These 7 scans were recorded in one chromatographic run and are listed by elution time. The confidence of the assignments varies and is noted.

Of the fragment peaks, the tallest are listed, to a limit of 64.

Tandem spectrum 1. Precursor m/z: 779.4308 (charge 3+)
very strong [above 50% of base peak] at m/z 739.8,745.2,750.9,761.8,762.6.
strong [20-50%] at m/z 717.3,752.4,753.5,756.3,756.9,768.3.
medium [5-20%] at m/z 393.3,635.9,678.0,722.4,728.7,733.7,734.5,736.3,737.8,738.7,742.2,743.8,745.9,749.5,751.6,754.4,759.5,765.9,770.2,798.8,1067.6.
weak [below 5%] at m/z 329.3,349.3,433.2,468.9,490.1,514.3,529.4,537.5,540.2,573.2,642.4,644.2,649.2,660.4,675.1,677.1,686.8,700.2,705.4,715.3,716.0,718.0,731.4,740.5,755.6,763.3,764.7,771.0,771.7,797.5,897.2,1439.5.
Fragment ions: nothing assigned
Interpretation: no reliable match

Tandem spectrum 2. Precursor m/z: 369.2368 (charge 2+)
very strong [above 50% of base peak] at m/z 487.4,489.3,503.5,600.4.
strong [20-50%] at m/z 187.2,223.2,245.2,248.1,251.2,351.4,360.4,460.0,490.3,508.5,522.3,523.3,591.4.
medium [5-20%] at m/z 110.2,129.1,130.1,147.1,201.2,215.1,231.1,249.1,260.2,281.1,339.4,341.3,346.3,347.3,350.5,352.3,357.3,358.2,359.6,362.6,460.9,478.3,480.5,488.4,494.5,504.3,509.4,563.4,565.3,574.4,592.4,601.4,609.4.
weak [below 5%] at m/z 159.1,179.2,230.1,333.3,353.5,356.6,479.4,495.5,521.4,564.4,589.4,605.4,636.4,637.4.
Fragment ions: nothing assigned
Interpretation: no peptide assigned

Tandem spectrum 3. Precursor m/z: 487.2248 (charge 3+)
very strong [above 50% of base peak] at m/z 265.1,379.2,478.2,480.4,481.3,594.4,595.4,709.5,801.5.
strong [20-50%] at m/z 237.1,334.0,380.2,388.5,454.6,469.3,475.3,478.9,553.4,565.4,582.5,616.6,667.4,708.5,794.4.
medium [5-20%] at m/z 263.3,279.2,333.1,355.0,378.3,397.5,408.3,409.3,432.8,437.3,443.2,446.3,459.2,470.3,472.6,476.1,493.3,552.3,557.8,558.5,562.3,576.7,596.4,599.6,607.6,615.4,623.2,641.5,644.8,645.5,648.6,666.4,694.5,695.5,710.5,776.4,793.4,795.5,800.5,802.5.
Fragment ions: nothing assigned
Interpretation: not identified

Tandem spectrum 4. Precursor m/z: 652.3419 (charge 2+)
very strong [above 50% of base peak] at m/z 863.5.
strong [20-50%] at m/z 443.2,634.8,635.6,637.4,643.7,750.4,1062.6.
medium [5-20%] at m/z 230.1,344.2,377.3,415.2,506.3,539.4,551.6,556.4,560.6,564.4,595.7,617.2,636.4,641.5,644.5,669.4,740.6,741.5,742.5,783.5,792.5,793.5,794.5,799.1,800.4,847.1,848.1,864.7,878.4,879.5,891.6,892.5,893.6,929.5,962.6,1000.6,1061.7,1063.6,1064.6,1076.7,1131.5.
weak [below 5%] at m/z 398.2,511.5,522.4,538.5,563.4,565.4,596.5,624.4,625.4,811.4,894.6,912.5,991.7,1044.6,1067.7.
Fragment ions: nothing assigned
Interpretation: no peptide assigned

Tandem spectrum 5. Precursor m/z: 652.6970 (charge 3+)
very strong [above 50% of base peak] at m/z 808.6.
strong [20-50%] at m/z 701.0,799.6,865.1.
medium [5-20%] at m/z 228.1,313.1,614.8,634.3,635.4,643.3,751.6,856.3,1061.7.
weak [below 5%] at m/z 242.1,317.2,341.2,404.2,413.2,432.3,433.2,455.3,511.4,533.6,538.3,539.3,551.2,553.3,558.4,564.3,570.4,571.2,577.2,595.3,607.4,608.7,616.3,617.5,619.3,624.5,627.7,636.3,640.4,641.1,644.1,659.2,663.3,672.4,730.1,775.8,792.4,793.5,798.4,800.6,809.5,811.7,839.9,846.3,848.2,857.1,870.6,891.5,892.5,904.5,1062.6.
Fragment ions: 558.4 [y10^2], 701.0 [y13^2 +GDL], 751.6 [y14^2 +T], 808.6 [y15^2 +N], 865.1 [y16^2 +I], 228.1 [b3 +GGL], 341.2 [b4 +I], 634.3 [b13^2], 891.5 [b18^2], 799.6 [y15-18^2], 538.3 [b6-18], 595.3 [b7-18]
Interpretation: GGLINTGDLIEALESGKIR (probable, 90%)
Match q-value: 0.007

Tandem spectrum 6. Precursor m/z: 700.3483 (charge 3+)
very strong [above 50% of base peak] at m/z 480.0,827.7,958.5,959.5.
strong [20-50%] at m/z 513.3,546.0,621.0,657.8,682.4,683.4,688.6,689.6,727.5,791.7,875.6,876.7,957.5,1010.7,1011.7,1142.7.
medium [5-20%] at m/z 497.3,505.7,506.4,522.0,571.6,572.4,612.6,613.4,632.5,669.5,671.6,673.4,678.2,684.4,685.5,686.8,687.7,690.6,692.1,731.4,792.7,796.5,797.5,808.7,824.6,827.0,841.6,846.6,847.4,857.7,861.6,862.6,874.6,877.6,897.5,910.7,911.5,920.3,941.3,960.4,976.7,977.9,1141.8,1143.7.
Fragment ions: nothing assigned
Interpretation: unassigned

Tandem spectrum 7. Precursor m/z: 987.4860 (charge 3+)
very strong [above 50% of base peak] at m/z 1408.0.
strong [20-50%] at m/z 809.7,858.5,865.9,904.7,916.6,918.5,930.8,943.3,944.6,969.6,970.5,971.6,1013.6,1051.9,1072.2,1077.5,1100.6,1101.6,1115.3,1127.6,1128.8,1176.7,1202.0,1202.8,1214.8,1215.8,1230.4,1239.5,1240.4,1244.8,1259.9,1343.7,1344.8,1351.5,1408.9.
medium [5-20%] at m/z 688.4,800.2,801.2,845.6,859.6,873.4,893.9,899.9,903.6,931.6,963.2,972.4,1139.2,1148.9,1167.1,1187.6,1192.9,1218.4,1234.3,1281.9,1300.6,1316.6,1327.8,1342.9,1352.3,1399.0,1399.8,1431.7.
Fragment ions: 688.4 [y6], 858.5 [y8 +AV], 1100.6 [y10 +NQ], 1344.8 [y12 +ML], 1431.7 [y13 +S], 809.7 [y14^2 +W], 873.4 [b7], 1343.7 [b11], 1051.9 [b17^2], 1202.0 [b20^2 +AVE], 1408.0 [b24^2], 859.6 [y8 isotope], 1101.6 [y10 isotope]
Interpretation: IEEKEEDEDLLWSMLNQAVEDALIK (confident, 99%)
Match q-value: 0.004

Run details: The sample comes from Clostridioides difficile 630. Cytosolic protein from sonicated cells, 14N sample mixed 1:1 with 15N heavy standard, SDS-PAGE with 10 gel slices, in-gel trypsin digestion, iRT peptides; nanoLC C18 80 min gradient, LTQ Orbitrap Velos Pro, top-20 DDA. Conditions of this sample: strain: 630Δerm; material: cells; extract: cytosolic protein fraction; medium: brain heart infusion (BHI) complex medium; time: late exponential phase; internal standard: 15N-labelled cells grown on 15N-CDCM. Cleavage enzyme: trypsin. These are CID spectra acquired on LTQ Orbitrap Velos. Low-resolution MS/MS; allow 0.5 m/z on fragment masses.